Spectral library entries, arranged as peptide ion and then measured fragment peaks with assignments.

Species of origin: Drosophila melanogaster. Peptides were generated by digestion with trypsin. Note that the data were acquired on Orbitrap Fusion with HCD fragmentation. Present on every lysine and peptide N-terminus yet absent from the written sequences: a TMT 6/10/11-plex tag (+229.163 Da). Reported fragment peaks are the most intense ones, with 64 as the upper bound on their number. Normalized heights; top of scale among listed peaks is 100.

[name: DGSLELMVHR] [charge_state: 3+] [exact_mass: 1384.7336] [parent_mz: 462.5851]
155.093,4
156.077,3
156.593,3 <y2 2+>
157.109,2 <y1-H2O>
158.093,5 <y1-NH3>
166.061,2
169.134,6
175.119,43 <y1>
180.088,2
197.129,2
203.122,4
206.127,2 <y3 2+>
209.140,2 <int. VH-CO>
215.139,5 <int. LE-CO>
217.137,5 <int. LM-CO>
220.108,2
222.126,2
230.170,8 <tag ion>
234.135,2
237.135,8 <int. VH>
243.134,3 <int. LE>
244.637,4
245.132,2 <int. LM>
252.146,11
271.647,2 <y4 2+>
273.213,2
277.141,4
278.125,5
294.168,3 <y2-H2O>
295.152,19 <y2-NH3>
312.178,25 <y2>
345.197,10 <b1>
359.029,2
360.029,5
368.175,4 <int. MVH>
374.224,3 <a2>
376.276,5
394.220,6 <y3-NH3>
402.219,18 <b2>
411.247,42 <y3>
430.287,2
459.241,2
471.241,18 <b3-H2O>
489.251,100 <b3>
525.261,4 <y4-NH3>
531.335,2
542.288,49 <y4>
556.330,3
559.330,5
572.325,2
574.341,32 <a4>
584.325,5 <b4-H2O>
602.336,50 <b4>
638.344,2 <y5-NH3>
655.372,26 <y5>
703.384,17 <a5>
731.379,61 <b5>
766.405,4 <y6-H2O>
767.409,4 <y6-H2O isotope>
784.415,8 <y6>
785.418,9
816.469,3 <a6>
844.463,9 <b6>
976.507,2
P(correct): 99%

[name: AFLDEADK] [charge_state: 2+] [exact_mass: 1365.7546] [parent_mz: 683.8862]
120.081,5 <F immonium>
136.076,2
173.150,4
175.119,5
175.156,3
176.160,6
186.153,4
188.160,7
225.043,3
229.167,3
230.170,100 <tag ion>
233.165,2
239.095,2
248.181,17
273.212,21 <a1>
299.062,2
301.207,40 <b1>
304.194,4
313.243,2
317.202,3
330.270,2
344.213,2
345.197,2
355.070,3
359.028,11
376.275,72 <y1>
420.280,11 <a2>
447.312,2
448.275,35 <b2>
460.224,2
491.302,11 <y2>
533.366,4 <a3>
544.365,4
561.359,15 <b3>
562.340,19 <y3>
575.251,8
604.402,2
651.917,2
673.371,4 <y4-H2O>
674.878,3 <precursor-H2O 2+>
676.386,52 <b4>
691.382,28 <y4>
703.309,9
746.351,3
774.346,10
777.435,5 <a5>
803.409,3
805.429,18 <b5>
806.406,18 <y5>
848.472,3 <a6>
876.466,8 <b6>
887.431,5
919.493,14 <y6>
976.483,2
991.493,28 <b7>
1009.503,8
1066.561,16 <y7>
1137.598,10
1190.625,2
1191.617,5
1194.624,3
1208.635,23
1209.635,34
1211.643,30
P(correct): 99%

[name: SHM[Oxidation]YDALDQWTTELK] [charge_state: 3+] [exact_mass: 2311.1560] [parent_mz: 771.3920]
136.076,7 <Y immonium>
159.092,32 <W immonium>
175.119,8
185.092,6
227.634,5 <b2 2+>
229.118,5 <int. LD>
230.170,55 <tag ion>
244.093,8 <int. DQ>
248.181,7
257.124,5
260.079,6
261.076,7
270.123,5
301.152,22 <b3 2+>
317.202,8 <b1>
368.686,5
373.163,11
374.159,14
375.170,8
376.276,100 <y1>
382.683,7 <b4 2+>
408.198,34
426.266,13 <a2>
440.197,88 <b5 2+>
443.716,17
454.261,33 <b2>
461.718,4
473.328,22
475.715,52 <b6 2+>
487.244,6
489.360,63 <y2>
532.258,6 <b7 2+>
537.298,11 <b3-CH4SO>
544.365,11
552.371,5
557.772,11
570.381,59
589.771,26 <b8 2+>
598.284,7
600.392,7 <y3-H2O>
601.296,13 <b3>
618.403,35 <y3>
653.800,6 <b9 2+>
654.302,6 <b9 2+ isotope>
667.398,5
684.424,26
719.450,57 <y4>
783.493,6
784.473,5
802.488,5 <y5-H2O>
803.410,10
815.389,25 <b5-CH4SO>
820.498,60 <y5>
879.387,16 <b5>
886.426,13 <b6-CH4SO>
950.424,17 <b6>
999.510,7 <b7-CH4SO>
1006.578,15 <y6>
1063.507,6 <b7>
1114.537,19 <b8-CH4SO>
1178.535,13 <b8>
1242.595,7 <b9-CH4SO>
1306.593,5 <b9>
1307.597,7 <b9 isotope>
P(correct): 99%

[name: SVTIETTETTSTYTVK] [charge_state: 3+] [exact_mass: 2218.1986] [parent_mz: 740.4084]
136.076,12 <Y immonium>
159.077,5
167.082,9
171.077,6
175.119,9
185.092,22 <int. TT-H2O>
195.077,9
203.103,9 <int. TT>
213.087,15 <int. ET-H2O>
223.075,8
230.170,50 <tag ion>
231.098,9 <int. ET>
237.123,6
248.181,10
254.114,4
278.113,4
288.203,15
296.124,8
306.699,5
314.135,15
317.202,8 <b1>
376.276,100 <y1>
380.226,7
400.276,8
416.271,12 <b2>
421.175,6
421.744,9
463.263,24
472.269,19
475.344,45 <y2>
487.308,9
499.308,8 <b3-H2O>
504.334,8
513.360,7
517.318,40 <b3>
576.392,68 <y3>
584.397,10
600.392,4
602.408,6 <a4>
612.392,8 <b4-H2O>
630.403,51 <b4>
637.838,6
638.340,7
655.434,7
721.445,4 <y4-H2O>
731.451,6 <a5>
759.445,65 <b5>
770.461,17
774.347,9
840.504,19 <y5>
842.481,13 <b6-H2O>
860.493,30 <b6>
887.431,6
891.515,9
899.504,14
927.536,18 <y6>
943.534,15 <b7-H2O>
961.541,12 <b7>
986.539,11
1025.548,5
1028.584,6 <y7>
1043.558,14
1072.574,6 <b8-H2O>
1090.583,14 <b8>
P(correct): 99%

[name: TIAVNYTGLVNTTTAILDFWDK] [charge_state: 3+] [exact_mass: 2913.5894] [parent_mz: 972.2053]
136.077,9 <Y immonium>
185.093,11
188.104,4 <int. NT-CO>
198.088,5 <int. NT-H2O>
214.120,9 <int. VN>
216.099,22 <int. NT>
230.171,47 <tag ion>
247.109,5
250.120,5 <int. NY-CO>
256.130,7
268.131,6
272.162,4 <int. TGL>
278.115,3 <int. NY>
281.126,6
282.110,3
286.141,3
286.177,3 <int. TAI>
297.157,4 <int. VNT-H2O>
299.136,5
304.131,4
307.709,5
313.245,3
315.168,6 <int. VNT>
331.220,13 <b1>
342.204,4 <int. ILD>
357.179,3
361.153,7
364.163,4
364.731,7
365.148,4
376.277,100 <y1>
382.174,7
400.185,4
416.309,4 <a2>
444.305,19 <b2>
446.263,13
453.212,3
471.223,3
479.269,4
487.782,22
491.306,40 <y2>
496.788,6
507.779,3
515.343,39 <b3>
516.293,41
525.298,4
581.842,6
614.412,31 <b4>
677.387,22 <y3>
728.456,34 <b5>
738.922,3
824.458,19 <y4>
863.527,3 <a6>
891.522,13 <b6>
939.486,15 <y5>
992.571,8 <b7>
1031.583,3 <b8-H2O>
1049.594,22 <b8>
1052.572,11 <y6>
1134.685,3 <a9>
1162.681,14 <b9>
1165.659,5 <y7>
1236.698,3 <y8>
1261.751,8 <b10>
P(correct): 99%

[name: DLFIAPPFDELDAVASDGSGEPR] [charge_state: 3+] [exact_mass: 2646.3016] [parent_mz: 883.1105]
120.081,11 <F immonium>
136.076,7
169.097,4 <int. AP>
175.119,11 <y1>
183.149,4
211.144,4
213.087,4
229.118,5 <int. LD>
230.113,3
230.170,27 <tag ion>
244.129,3
245.077,4 <int. DE>
247.129,4
248.181,5
255.145,14 <y2-NH3>
272.171,46 <y2>
340.150,8 <int. DEL-H2O>
342.181,5 <int. PPF>
343.254,5
345.197,11 <b1>
358.161,3 <int. DEL>
360.155,6 <int. PFD>
376.275,22
393.233,4
430.285,5 <a2>
444.301,3
457.208,30 <int. PPFD>
458.235,4 <y4>
458.281,19 <b2>
489.198,3 <int. PFDE>
489.359,6
505.318,6
524.274,6
558.255,7
577.355,8 <a3>
586.250,23 <int. PPFDE>
591.371,7
602.289,32 <y6>
605.349,51 <b3>
637.358,7
657.377,5
661.335,4
690.438,8 <a4>
699.335,3 <int. PPFDEL>
717.313,8 <y7>
718.433,49 <b4>
750.442,9
761.476,4 <a5>
766.437,3
789.470,100 <b5>
804.348,15 <y8>
814.362,26
821.479,18
837.474,7
856.546,3
875.385,31 <y9>
885.397,4
888.488,3
974.452,10 <y10>
989.568,7
1005.558,4
1045.489,9 <y11>
1160.518,7 <y12>
1161.519,10
P(correct): 99%